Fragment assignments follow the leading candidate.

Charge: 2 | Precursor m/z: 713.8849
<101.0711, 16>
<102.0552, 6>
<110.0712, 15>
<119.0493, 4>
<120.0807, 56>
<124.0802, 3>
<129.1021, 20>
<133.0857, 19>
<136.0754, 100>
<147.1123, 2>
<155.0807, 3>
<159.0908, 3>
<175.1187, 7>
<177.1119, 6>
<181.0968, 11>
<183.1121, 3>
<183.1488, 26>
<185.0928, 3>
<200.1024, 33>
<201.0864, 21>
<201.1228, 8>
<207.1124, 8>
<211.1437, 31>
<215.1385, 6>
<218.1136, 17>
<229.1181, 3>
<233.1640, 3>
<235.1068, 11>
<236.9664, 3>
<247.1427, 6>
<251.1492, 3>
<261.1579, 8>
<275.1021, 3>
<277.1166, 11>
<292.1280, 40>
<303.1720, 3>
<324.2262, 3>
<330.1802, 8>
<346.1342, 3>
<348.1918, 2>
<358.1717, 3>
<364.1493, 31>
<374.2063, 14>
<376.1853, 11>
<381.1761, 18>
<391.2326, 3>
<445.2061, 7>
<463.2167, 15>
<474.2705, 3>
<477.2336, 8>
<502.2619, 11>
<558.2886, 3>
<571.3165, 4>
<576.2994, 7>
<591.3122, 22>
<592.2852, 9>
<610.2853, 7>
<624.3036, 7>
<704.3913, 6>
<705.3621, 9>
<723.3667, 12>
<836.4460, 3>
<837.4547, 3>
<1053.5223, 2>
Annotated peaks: 101.0711 imm Q, 102.0552 imm E, 120.0807 imm F, 136.0754 imm Y, 183.1121 b2-H2O, 183.1488 internal LP-CO, 200.1024 y2-H2O, 201.0864 y2-NH3, 201.1228 b2, 207.1124 internal SF-CO, 211.1437 internal LP, 218.1136 y2, 229.1181 internal EV, 233.1640 internal FL-CO, 235.1068 internal SF, 247.1427 internal VF, 261.1579 internal FL, 277.1166 internal FE, 292.1280 internal YQ, 324.2262 internal LPI, 330.1802 b3-H2O, 348.1918 b3, 364.1493 y3-NH3, 374.2063 internal PIY, 376.1853 internal FEV, 381.1761 y3, 463.2167 internal SFEV, 477.2336 b4, 502.2619 internal PIYQ, 558.2886 b5-H2O, 576.2994 b5, 591.3122 y5, 704.3913 y6, 705.3621 prec-NH3++, 723.3667 b6, 836.4460 b7
Best candidate: ISFEVFLPIYQA
Probability: 99%
Chemical formula: C71H103N13O18
Monoisotopic mass: 1425.7544 Da
Matched intensity: 78%
Protein match: Myosin-2 essential light chain (Mlc-c, P54357)
Organism: Drosophila melanogaster

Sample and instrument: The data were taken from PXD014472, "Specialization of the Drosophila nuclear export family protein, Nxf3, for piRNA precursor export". organism=Drosophila melanogaster. Ovaries from about 100 w1118 flies lysed in RIPA buffer, Nxf3 immunoprecipitated with an antibody on protein A/G magnetic beads, trypsin-digested on beads, analysed on a Q Exactive HF and searched with SequestHT in Proteome Discoverer 2.2. Sample conditions: strain: w1118; material: ovary; genotype: wild type (control); time: 3-5 days old; treatment: Nxf3 immunoprecipitation; extract: anti-Nxf3 immunoprecipitate, on-bead trypsin digest. Protease used: trypsin. The measurements used Q Exactive HF as the mass spectrometer and HCD for fragmentation.